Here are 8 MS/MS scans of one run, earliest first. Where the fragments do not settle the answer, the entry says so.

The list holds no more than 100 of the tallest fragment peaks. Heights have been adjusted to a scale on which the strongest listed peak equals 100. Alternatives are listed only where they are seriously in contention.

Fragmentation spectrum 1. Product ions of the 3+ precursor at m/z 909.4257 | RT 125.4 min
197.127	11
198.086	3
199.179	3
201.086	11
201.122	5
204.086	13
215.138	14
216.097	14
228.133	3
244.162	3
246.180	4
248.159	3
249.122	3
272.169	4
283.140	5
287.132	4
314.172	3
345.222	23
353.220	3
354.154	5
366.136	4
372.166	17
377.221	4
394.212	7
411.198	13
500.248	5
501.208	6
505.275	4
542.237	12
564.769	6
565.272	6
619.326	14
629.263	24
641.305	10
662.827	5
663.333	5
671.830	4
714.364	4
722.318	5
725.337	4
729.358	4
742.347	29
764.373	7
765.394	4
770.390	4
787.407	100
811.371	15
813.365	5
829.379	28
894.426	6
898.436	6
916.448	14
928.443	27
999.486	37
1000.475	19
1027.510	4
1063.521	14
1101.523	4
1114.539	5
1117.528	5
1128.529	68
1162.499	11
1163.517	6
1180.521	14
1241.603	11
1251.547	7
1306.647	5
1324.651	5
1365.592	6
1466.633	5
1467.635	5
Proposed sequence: no peptide assigned

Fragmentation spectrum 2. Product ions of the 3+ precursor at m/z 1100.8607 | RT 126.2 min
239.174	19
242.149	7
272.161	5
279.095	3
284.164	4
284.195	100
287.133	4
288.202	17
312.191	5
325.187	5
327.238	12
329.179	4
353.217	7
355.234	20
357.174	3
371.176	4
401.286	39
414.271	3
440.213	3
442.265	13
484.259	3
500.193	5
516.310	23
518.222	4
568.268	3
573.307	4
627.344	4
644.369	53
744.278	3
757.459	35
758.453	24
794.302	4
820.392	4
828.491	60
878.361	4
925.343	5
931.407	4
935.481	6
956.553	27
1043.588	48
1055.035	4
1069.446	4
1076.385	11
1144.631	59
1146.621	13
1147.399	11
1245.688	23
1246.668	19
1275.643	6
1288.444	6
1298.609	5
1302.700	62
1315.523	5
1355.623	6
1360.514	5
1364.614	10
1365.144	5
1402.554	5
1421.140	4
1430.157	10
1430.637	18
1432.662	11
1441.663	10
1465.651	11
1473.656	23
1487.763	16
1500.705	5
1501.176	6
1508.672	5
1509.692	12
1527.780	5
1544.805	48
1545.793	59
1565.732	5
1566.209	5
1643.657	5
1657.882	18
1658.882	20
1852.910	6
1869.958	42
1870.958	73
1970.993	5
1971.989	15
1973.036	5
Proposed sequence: AVLASMDNEN[Deamidated]M[Oxidation]HTPDIGGQGTTSQAIQDIIR (weak, 55%) or AVLASMDN[Deamidated]ENM[Oxidation]HTPDIGGQGTTSQAIQDIIR (very weak, 20%)
The doubt is over which residue is modified.
Identified fragments (best match): {"284.195": "b3", "1870.958": "y18 iso1", "1302.700": "y12", "828.491": "y7", "1144.631": "y10", "644.369": "y5", "1544.805": "y15", "1043.588": "y9", "1869.958": "y18", "401.286": "y3", "757.459": "y6", "956.553": "y8", "1473.656": "y27(2+)", "516.310": "y4", "1245.688": "y11", "355.234": "b4", "1658.882": "y16 iso1", "1657.882": "y16", "288.202": "y2", "1487.763": "y14", "442.265": "b5", "327.238": "a4", "1430.157": "y26(2+)", "1441.663": "y27-CH4SO(2+)", "1364.614": "y25(2+)", "242.149": "internal IQ", "1355.623": "y25-H2O(2+)", "1852.910": "y18-NH3", "935.481": "y18(2+)", "1643.657": "b15", "1565.732": "y29(2+)", "272.161": "internal LAS", "1298.609": "y24-NH3(2+)", "1970.993": "y19", "1527.780": "y15-NH3", "1421.140": "y26-H2O(2+)", "287.133": "internal QGT", "627.344": "y5-NH3", "931.407": "b9", "573.307": "b6", "414.271": "a5", "568.268": "internal PDIGGQ", "440.213": "internal PDIGG", "357.174": "internal IQD"}

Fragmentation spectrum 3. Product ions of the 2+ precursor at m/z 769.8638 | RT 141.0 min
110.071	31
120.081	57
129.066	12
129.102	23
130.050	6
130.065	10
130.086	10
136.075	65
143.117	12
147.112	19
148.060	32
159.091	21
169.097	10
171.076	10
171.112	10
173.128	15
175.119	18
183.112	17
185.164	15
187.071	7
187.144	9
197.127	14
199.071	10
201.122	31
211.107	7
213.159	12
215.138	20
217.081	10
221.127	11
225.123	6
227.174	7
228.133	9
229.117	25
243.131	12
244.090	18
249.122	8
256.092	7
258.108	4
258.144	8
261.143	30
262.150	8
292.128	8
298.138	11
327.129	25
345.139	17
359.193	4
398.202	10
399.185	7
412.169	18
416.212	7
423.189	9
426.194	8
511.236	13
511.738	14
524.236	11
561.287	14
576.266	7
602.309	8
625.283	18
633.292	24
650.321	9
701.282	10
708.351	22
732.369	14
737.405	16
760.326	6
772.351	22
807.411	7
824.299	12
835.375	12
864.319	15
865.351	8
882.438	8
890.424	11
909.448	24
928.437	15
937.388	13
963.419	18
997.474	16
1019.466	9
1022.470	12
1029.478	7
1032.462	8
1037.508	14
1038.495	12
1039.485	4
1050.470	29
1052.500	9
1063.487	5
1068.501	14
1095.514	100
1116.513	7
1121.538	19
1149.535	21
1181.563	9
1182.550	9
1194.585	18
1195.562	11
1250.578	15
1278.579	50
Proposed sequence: AGDTVGEGDLLVELE plus a sodium ion in place of a proton (+21.982 Da), site not determined (strong, 90%)
Protein: Propionyl-CoA carboxylase alpha chain, mitochondrial (Pcca, Q91ZA3)
Identified fragments: {"1095.514": "y10", "1278.579": "b13", "148.060": "y1", "261.143": "y2", "327.129": "b4-H2O", "909.448": "y8", "1194.585": "y11", "412.169": "y3", "244.090": "b3", "345.139": "b4", "737.405": "y6", "1250.578": "a13", "511.236": "y4", "129.066": "b2", "243.131": "y2-H2O", "1038.495": "y9", "258.144": "internal TVG", "426.194": "b5-H2O", "130.050": "y1-H2O"}

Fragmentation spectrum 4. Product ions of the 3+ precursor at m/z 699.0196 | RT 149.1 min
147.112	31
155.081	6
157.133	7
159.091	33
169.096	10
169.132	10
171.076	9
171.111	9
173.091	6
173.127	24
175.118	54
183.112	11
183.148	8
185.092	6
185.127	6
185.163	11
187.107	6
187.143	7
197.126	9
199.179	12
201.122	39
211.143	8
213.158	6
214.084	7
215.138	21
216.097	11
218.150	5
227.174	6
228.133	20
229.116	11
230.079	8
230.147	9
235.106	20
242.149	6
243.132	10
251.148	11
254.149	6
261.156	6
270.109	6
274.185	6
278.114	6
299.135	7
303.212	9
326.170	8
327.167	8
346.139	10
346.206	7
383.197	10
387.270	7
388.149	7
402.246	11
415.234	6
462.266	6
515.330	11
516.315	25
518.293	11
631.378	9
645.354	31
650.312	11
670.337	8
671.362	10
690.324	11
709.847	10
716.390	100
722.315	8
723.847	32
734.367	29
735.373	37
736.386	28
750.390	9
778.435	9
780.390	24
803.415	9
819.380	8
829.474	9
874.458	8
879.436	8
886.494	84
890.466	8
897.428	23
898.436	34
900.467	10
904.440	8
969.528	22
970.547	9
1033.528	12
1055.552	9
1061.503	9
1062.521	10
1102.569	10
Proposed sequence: TK[Methyl]YSLEYYM[Oxidation]GLAEELVR (weak, 45%) or TKYSLE[Methyl]YYM[Oxidation]GLAEELVR (weak, 40%)
The doubt is over which residue is modified.
Identified fragments (best match): {"716.390": "y6", "886.494": "y8", "175.118": "y1", "645.354": "y5", "736.386": "b6", "516.315": "y4", "969.528": "y9-CH4SO", "1033.528": "y9", "690.324": "b11(2+)", "829.474": "y7", "387.270": "y3", "274.185": "y2", "242.149": "internal GLA"}

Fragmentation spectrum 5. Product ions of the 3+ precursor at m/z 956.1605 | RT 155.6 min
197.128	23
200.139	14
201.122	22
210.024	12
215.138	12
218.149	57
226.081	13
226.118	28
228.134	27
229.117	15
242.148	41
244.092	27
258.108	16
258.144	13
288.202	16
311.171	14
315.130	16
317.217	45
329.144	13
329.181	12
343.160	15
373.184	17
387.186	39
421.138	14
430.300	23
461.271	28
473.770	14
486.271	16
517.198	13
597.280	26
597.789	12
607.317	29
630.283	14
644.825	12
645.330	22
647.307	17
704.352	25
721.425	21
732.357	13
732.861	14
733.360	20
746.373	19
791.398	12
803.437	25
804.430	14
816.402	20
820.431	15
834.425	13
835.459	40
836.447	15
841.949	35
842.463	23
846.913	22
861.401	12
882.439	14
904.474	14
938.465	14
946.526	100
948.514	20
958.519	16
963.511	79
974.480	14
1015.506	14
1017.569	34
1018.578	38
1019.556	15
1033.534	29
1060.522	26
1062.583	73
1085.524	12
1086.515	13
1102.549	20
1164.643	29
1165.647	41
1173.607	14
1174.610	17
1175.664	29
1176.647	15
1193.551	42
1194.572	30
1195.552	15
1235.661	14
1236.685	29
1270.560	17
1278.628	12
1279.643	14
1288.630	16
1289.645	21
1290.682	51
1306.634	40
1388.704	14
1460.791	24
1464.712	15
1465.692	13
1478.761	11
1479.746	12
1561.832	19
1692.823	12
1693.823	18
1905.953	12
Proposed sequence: AGLSLKDM[Oxidation]DLIDVNEAFAPQFLSVQK at M+1 (weak, 60%) or AGLSLKDM[Oxidation]DLIDVN[Deamidated]EAFAPQFLSVQK (very weak, 20%)
The extra dalton could be deamidation or an isotope peak.
Protein: 3-ketoacyl-CoA thiolase, mitochondrial (Acaa2, Q8BWT1)
Identified fragments (best match): {"946.526": "y8", "1165.647": "y10 iso1", "242.148": "b3", "1018.578": "y9 iso1", "1017.569": "y9", "1194.572": "b22-NH3(2+)", "1164.643": "y10", "461.271": "y4", "1060.522": "b10", "645.330": "b12(2+) iso1", "721.425": "y6", "1174.610": "b11 iso1", "1288.630": "b12", "1388.704": "y25-H2O(2+)", "311.171": "b4-H2O", "1235.661": "y11", "1173.607": "b11", "473.770": "y8(2+)", "258.144": "y2-NH3", "329.181": "b4", "644.825": "b12(2+)", "1478.761": "y13"}

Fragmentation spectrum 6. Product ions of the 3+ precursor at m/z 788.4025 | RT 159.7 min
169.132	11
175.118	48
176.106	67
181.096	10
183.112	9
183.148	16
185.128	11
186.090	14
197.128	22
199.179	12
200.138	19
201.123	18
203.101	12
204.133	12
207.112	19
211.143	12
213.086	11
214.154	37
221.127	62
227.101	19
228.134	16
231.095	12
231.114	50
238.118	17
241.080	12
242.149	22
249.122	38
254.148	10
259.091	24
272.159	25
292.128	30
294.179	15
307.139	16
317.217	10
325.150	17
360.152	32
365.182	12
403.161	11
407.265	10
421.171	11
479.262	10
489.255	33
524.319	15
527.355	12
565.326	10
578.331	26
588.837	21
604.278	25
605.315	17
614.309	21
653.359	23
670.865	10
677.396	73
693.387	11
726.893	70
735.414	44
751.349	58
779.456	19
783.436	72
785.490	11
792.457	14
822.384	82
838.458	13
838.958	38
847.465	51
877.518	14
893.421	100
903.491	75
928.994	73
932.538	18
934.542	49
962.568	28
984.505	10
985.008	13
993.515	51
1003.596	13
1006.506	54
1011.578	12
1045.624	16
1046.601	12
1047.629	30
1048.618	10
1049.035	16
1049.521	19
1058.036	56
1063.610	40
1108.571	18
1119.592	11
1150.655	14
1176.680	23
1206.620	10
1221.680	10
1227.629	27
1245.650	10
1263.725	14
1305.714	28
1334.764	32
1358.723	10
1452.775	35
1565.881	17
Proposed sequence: FTEEYQLFEELGK[Methyl]GAFSVVR (strong, 90%)
Protein: Calcium/calmodulin-dependent protein kinase type II subunit alpha (Camk2a, P11798)
Identified fragments: {"928.994": "y16(2+)", "783.436": "y14(2+)", "726.893": "y13(2+)", "221.127": "a2", "1058.036": "y18(2+)", "993.515": "y17(2+)", "847.465": "y15(2+)", "231.114": "b2-H2O", "934.542": "y9", "175.118": "y1", "735.414": "y7", "249.122": "b2", "838.958": "y15-NH3(2+)", "214.154": "internal QL-CO", "1452.775": "y13", "360.152": "b3-H2O", "1047.629": "y10", "292.128": "internal YQ", "1305.714": "y12", "259.091": "internal EE", "1176.680": "y11", "653.359": "y12(2+)", "242.149": "internal QL", "588.837": "y11(2+)", "1049.521": "y18-NH3(2+)", "200.138": "internal GK[Methyl]", "1108.571": "y19(2+)", "1049.035": "y18-H2O(2+)", "524.319": "y10(2+)", "877.518": "y8", "985.008": "y17-NH3(2+)", "838.458": "y15-H2O(2+)", "203.101": "internal TE-CO", "231.095": "internal TE", "241.080": "internal EE-H2O", "421.171": "internal EYQ", "403.161": "internal EYQ-H2O", "213.086": "internal TE-H2O", "984.505": "y17-H2O(2+)"}

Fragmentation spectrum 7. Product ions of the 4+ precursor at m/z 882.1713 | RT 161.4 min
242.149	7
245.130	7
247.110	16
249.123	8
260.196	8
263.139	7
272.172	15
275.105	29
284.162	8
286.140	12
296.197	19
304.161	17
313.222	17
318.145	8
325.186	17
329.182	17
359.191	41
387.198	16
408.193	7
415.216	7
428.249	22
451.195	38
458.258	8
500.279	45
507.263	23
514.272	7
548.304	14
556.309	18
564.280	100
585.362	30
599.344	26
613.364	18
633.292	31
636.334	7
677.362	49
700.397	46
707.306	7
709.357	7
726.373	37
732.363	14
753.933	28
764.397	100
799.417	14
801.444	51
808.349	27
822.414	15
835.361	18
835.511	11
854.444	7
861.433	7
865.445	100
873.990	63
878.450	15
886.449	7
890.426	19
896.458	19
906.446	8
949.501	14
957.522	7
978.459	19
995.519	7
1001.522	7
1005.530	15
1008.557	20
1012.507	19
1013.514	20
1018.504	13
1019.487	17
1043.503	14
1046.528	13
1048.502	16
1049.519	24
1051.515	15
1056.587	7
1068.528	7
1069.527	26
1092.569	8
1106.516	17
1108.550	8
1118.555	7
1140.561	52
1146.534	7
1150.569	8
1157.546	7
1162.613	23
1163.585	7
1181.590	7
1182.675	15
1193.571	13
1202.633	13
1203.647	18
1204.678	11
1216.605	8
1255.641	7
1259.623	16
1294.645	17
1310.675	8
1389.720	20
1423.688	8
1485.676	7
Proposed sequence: KLADQC[Trioxidation]TGLQGFLVFHSFGGGTGSGFTSLLM[Oxidation]ER (strong, 90%)
Identified fragments: {"564.280": "y4", "865.445": "y7", "764.397": "y6", "801.444": "y7-CH4SO", "677.362": "y5", "700.397": "y6-CH4SO", "500.279": "y4-CH4SO", "451.195": "y3", "808.349": "b7", "1069.527": "y9", "1049.519": "b19(2+)", "428.249": "b4", "1013.514": "y8 iso1", "296.197": "b3-NH3", "1012.507": "y8", "978.459": "b9", "556.309": "b5", "613.364": "y5-CH4SO", "313.222": "b3", "1106.516": "b10", "304.161": "y2", "387.198": "y3-CH4SO", "1051.515": "y9-H2O", "1005.530": "y9-CH4SO", "1043.503": "y20-NH3(2+)", "1108.550": "y21(2+)", "1423.688": "b13", "1092.569": "y10-CH4SO", "1485.676": "y15", "707.306": "b6"}

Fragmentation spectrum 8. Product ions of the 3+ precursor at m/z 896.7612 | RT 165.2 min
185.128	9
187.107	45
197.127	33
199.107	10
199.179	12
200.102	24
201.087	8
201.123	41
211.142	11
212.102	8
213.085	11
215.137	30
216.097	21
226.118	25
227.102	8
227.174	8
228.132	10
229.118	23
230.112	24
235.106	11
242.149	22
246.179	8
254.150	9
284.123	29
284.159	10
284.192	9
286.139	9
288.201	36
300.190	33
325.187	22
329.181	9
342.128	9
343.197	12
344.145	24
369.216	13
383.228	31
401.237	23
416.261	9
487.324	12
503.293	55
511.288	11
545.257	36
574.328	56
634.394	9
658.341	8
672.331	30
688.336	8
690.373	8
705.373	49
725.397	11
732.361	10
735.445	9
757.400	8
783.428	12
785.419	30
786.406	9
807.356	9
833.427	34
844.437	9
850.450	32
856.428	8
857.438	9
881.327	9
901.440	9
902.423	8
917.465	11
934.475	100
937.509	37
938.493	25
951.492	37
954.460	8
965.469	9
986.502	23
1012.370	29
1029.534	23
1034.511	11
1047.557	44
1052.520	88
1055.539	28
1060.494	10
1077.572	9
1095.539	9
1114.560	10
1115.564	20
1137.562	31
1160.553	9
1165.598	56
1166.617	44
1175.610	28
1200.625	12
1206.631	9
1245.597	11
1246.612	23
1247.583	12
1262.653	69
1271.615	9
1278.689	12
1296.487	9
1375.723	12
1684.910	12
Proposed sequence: DLDFM[Oxidation]QDMPEGLLLDSDTFGALVK at M+2 (strong, 90%) or DLDFMQDM[Oxidation]PEGLLLDSDTFGALVK at M+2 (very weak, 5%)
The doubt is over which residue is modified.
Protein: Phosphatidylinositol 4-phosphate 5-kinase type-1 gamma (Pip5k1c, O70161)
Identified fragments (best match): {"1052.520": "y10", "1165.598": "y11", "201.123": "a2", "937.509": "y9", "833.427": "y8-NH3", "850.450": "y8", "284.123": "internal PEG", "1012.370": "b8", "344.145": "b3", "229.118": "b2", "242.149": "internal GAL", "1278.689": "y12", "487.324": "y5", "1034.511": "y10-H2O", "735.445": "y7", "881.327": "b7", "634.394": "y6", "246.179": "y2"}

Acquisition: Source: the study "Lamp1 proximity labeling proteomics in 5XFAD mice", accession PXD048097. Source organism: Mus musculus. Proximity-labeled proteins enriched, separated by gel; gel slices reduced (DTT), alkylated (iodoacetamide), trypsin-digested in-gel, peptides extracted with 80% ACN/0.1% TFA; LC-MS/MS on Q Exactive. Sample details: treatment: proximity labeling with Lamp1 bait. Digest: trypsin. Mass spectrometer: Q Exactive. Fragmentation method: HCD.